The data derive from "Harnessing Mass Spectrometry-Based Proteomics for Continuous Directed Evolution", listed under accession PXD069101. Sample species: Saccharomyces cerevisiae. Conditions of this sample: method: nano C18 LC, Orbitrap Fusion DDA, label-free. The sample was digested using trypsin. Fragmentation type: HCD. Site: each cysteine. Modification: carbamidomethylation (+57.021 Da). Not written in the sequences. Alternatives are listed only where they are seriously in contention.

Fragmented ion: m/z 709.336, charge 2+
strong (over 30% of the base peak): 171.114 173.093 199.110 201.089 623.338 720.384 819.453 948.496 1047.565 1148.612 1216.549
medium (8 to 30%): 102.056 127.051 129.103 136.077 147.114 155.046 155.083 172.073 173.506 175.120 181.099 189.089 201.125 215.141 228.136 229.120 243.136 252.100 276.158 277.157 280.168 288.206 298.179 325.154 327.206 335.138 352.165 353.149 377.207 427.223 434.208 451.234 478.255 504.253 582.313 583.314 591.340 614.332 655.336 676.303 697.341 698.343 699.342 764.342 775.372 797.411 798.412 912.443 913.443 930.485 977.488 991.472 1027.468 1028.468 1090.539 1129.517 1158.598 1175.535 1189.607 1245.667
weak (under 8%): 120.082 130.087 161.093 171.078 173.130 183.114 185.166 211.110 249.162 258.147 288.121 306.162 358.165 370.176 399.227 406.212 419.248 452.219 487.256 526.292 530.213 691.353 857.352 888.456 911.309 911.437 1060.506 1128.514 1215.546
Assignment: LEDGDIVGDPMEK (good, 90%)
Formula: C59H96N14O24S; Share of listed intensity explained: 12%; Backbone bonds with an ion: 8 of 12; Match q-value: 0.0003; Source protein: Endoplasmic reticulum transmembrane helix translocase (SPF1, P39986); Residues the ladder does not order: L1-E2, G4-D5, G8-D9, P10-M11
Peaks accounted for: 147.114: y1 | 276.158: y2 | 504.253: y4 | 676.303: y6 | 775.372: y7 | 888.456: y8 | 1060.506: y10 | 1175.535: y11 | 243.136: b2 | 358.165: b3 | 530.213: b5 | 129.103: y1-18 | 130.087: y1-17 | 258.147: y2-18 | 215.141: a2 | 102.056: immonium E
Probably mixed in: AESTDDVDYIMR/2 at m/z 707.82, with 175.120: y1 | 201.089: b2 | 288.121: b3 | 306.162: y2 | 419.248: y3 | 582.313: y4 | 697.341: y5 | 911.437: y7